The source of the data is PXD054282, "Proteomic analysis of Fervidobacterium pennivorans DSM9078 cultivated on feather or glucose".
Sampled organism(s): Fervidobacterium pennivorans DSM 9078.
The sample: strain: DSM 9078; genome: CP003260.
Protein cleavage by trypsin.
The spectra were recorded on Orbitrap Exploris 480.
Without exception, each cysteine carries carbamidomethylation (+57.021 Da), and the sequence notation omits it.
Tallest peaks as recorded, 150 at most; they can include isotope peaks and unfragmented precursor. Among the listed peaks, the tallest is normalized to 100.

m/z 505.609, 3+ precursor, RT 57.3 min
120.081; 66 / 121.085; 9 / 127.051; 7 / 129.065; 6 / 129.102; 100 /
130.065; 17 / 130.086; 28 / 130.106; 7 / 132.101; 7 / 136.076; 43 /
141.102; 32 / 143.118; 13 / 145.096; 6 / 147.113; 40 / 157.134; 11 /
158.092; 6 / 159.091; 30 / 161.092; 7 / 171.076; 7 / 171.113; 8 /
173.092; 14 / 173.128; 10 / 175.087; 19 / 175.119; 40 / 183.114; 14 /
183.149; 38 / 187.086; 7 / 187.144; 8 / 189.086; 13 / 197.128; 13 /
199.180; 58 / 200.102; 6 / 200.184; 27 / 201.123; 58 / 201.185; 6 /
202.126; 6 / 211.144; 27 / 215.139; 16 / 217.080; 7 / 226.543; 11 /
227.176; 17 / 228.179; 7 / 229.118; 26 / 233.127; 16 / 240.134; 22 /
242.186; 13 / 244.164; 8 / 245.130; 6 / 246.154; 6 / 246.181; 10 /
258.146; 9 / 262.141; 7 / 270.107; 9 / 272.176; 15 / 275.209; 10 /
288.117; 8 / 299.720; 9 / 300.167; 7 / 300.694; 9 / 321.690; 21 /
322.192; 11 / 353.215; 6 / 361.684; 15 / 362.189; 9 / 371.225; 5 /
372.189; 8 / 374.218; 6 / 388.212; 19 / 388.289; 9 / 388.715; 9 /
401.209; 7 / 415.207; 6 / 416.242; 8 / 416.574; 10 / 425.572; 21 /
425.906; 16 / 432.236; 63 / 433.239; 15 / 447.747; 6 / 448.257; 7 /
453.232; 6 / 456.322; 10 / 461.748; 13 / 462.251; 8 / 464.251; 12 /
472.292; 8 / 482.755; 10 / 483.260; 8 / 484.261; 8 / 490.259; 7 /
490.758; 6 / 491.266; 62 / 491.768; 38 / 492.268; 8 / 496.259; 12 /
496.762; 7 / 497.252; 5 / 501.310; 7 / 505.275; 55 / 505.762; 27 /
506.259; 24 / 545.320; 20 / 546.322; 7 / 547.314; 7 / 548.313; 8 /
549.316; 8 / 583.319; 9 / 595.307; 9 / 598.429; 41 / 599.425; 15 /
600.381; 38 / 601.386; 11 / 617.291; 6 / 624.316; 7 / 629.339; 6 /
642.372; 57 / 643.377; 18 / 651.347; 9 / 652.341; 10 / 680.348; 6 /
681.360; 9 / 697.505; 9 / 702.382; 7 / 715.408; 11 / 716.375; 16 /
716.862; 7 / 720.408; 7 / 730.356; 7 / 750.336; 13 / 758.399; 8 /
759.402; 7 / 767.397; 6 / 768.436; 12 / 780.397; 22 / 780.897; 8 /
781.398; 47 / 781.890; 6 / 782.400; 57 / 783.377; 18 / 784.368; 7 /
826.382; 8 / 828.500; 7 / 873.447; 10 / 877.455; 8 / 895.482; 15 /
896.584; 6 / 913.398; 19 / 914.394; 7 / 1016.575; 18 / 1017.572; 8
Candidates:
* EKIMVTGNPIWAR (high)
Calculated mass: 1513.8075 Da
Explained intensity: 16%
Backbone bonds with an ion: 8 of 12
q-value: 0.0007
Stretches of unproven order: E1-K2, M4-T6, G7-N8
Ion assignments: 432.236 y(3), 642.372 y(5), 175.119 y(1), 159.091 imm(W), 240.134 b(2)-H2O, 321.690 y(5)²⁺, 545.320 y(4), 643.377 y(5) M+1, 433.239 y(3) M+1, 322.192 y(5)²⁺ M+1, 873.447 b(8), 258.146 b(2), 546.322 y(4) M+1, 702.382 b(6), 158.092 y(1)-NH3, 629.339 y(11)²⁺, 246.154 y(2), 415.207 y(3)-NH3, 353.215 b(3)-H2O, 371.225 b(3)